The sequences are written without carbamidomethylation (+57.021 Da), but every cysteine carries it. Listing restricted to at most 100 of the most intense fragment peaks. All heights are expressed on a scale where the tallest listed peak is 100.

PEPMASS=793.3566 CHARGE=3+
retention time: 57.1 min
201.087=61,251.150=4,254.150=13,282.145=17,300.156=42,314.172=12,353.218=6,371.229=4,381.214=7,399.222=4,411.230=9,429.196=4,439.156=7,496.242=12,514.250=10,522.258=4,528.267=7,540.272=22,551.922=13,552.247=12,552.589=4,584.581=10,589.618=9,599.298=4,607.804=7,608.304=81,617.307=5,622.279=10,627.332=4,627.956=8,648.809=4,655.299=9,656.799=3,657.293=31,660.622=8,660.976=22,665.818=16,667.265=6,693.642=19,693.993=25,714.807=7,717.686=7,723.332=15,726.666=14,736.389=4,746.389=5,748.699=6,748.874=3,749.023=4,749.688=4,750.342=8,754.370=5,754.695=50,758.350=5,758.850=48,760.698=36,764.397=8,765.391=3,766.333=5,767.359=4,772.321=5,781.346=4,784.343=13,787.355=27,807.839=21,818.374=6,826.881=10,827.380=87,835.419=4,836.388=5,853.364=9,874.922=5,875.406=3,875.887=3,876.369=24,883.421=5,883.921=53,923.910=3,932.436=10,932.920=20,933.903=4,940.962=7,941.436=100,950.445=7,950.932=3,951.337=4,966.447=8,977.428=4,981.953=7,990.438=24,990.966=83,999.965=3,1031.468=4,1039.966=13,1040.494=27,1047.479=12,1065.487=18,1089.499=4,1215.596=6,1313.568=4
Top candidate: EAVVDLHADDSR[Label:13C(6)]IS[Phospho]EDETER[Label:13C(6)]
Chance of being right: 95%
Mods: a heavy SILAC label on R12, phosphorylation on S14 and a heavy SILAC label on R20
Formula: C80[13C]12H149N28O43P
Calculated mass: 2377.0474 Da
Explained intensity: 77%
Bonds covered: 15 of 19
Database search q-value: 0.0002
Protein's organism: Homo sapiens
Peak labels:
b(2)+ 201.087
LH internal 251.150
b(3)-H2O+ 282.145
b(3)+ 300.156
VVD internal 314.172
a(4)+ 371.229
b(4)-H2O+ 381.214
b(4)+ 399.222
y(3)+ 411.230
HADD internal 439.156
b(5)-H2O+ 496.242
b(5)+ 514.250
y(4)-H2O+ 522.258
y(4)+ 540.272
y(10)-H3PO4++ 608.304
b(6)+ 627.332
b(12)-H2O++ 648.809
y(5)+ 655.299
y(10)++ 657.293
y(11)-H3PO4++ 665.818
y(17)+++ 693.642
y(11)++ 714.807
y(12)-H3PO4++ 723.332
y(18)+++ 726.666
b(7)-H2O+ 746.389
b(14)-H3PO4++ 748.874
y(19)+++ 750.342
y(13)-H3PO4++ 758.850
precursor-H3PO4+++ 760.698
b(7)+ 764.397
y(6)-H2O+ 766.333
y(12)++ 772.321
y(6)+ 784.343
precursor-H2O+++ 787.355
y(13)++ 807.839
y(14)-H3PO4++ 827.380
b(8)+ 835.419
y(7)-H3PO4+ 853.364
y(14)++ 876.369
y(15)-H3PO4++ 883.921
y(15)-H2O++ 923.910
b(9)-H2O+ 932.436
y(15)++ 932.920
y(16)-H3PO4++ 941.436
b(9)+ 950.445
y(7)+ 951.337
y(8)-H3PO4+ 966.447
y(16)++ 990.438
y(17)-H3PO4++ 990.966
y(17)++ 1039.966
y(18)-H3PO4++ 1040.494
b(10)-H2O+ 1047.479
b(10)+ 1065.487
y(18)++ 1089.499
y(10)-H3PO4+ 1215.596
y(10)+ 1313.568

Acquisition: Sample origin: Homo sapiens. Recorded for this sample: strain: Jurkat (CD22BBz CAR clone) co-incubated with NALM6; material: cells; time: 15 min co-incubation; extract: phosphopeptides (TiO2 and Fe-NTA enrichment); fraction: high pH fraction 6. Proteins were digested with trypsin. Precursors were fragmented using HCD; instrument: Q Exactive HF-X.